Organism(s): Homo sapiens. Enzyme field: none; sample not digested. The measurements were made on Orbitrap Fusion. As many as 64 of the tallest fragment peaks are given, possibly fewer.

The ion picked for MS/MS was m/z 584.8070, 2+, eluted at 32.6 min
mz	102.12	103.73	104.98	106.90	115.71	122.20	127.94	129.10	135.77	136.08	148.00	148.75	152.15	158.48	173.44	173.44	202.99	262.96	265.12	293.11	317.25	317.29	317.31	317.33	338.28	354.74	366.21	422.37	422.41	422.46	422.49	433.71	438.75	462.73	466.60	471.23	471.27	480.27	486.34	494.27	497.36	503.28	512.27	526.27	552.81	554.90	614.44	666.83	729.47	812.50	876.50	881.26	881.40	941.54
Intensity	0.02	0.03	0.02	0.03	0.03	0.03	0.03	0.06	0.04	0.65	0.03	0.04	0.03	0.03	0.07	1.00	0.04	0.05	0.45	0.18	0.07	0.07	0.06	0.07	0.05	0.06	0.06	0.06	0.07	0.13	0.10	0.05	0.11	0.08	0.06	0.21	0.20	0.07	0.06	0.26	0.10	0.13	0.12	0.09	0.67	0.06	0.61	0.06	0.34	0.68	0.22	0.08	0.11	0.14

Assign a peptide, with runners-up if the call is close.
#1 YEM[Oxidation]DKRLVV [near certain]

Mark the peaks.
136.08: Imm-Y
265.12: a2
293.11: b2
438.75: y7++
471.27: y8-CH4SO++
486.34: y4
494.27: y8-H2O++
497.36: internal KRLV
503.28: y8++
526.27: b8++
552.81: prec-CH4SO++
614.44: y5
729.47: y6
812.50: y7-CH4SO
876.50: y7
941.54: y8-CH4SO

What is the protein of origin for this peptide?
Ral GTPase-activating protein subunit alpha-1 (RALGAPA1, Q6GYQ0), residues 1381 to 1389.

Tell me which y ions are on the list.
y4, y5, y6, y7 and y8.